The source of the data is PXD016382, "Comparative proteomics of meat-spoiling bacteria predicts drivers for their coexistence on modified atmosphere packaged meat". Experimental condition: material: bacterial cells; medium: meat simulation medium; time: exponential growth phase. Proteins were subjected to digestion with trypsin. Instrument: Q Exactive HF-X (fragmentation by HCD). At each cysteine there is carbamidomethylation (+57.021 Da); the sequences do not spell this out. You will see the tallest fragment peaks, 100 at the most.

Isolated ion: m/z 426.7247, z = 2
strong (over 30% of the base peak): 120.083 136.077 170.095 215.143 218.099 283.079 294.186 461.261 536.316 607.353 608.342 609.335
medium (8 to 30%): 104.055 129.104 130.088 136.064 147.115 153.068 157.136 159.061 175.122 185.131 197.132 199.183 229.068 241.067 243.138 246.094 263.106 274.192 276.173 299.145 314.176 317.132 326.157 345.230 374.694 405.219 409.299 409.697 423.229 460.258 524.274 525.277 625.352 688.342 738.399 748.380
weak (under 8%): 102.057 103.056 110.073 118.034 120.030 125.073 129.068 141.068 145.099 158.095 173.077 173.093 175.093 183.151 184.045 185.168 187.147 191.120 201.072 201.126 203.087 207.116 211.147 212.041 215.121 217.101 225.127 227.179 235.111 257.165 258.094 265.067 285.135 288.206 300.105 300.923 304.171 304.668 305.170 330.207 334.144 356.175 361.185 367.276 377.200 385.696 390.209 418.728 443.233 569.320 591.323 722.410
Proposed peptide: NMALEFK [0.99]
Modifications: none
Molecular formula: C38H61N9O11S
Mass error: +16.1 ppm
Backbone bonds with an ion: 6 of 6
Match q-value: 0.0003
Neutral mass: 851.435 Da
Order taken from the database: none
Fragment annotation:
102.06 imm E
104.06 imm M
120.08 imm F
129.10 y1-18
130.09 y1-17
147.12 y1
218.10 a2
229.07 b2-17
246.09 b2
276.17 y2-18
294.19 y2
300.11 b3-17
314.18 int ALE
317.13 b3
361.19 y6-17(2+)
390.21 int LEF
405.22 y3-18
423.23 y3
536.32 y4
607.35 y5
738.40 y6